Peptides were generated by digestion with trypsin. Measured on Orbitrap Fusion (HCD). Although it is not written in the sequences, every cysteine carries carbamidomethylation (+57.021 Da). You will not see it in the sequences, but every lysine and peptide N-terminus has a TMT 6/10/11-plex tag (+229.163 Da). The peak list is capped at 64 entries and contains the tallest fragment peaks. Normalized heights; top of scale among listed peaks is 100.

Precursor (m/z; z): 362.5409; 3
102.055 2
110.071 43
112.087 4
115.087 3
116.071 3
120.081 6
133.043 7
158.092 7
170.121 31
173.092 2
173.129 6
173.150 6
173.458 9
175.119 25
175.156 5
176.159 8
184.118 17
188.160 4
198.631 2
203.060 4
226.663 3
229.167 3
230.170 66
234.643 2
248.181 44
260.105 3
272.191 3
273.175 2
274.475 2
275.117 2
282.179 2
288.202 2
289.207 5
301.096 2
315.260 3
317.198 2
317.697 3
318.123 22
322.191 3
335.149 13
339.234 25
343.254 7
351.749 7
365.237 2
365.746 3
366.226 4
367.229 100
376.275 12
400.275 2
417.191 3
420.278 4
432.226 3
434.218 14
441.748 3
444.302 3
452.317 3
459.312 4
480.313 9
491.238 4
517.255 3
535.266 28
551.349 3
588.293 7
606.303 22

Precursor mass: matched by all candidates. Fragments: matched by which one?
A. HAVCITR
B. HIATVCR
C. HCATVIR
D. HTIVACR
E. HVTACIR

Selected: B, HIATVCR. The matched b and y ions number 3 for A, 9 for B, 4 for C, 5 for D and 4 for E.

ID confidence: near certain
What each peak is:
b(1) 367.23
cleaved tag 230.17
immonium H 110.07
y(4) 535.27
y(1) 175.12
a(1) 339.23
y(5) 606.30
y(2)-NH3 318.12
b(1)(2+) 184.12
y(3) 434.22
y(2) 335.15
b(2) 480.31
immonium C(cam) 133.04
y(5)-H2O 588.29
y(1)-NH3 158.09
immonium R-NH3 112.09
b(4)-H2O(2+) 317.70
y(3)-NH3 417.19
b(3) 551.35
y(4)-H2O 517.26
a(2) 452.32
int(VC) 260.11
int(AT) 173.09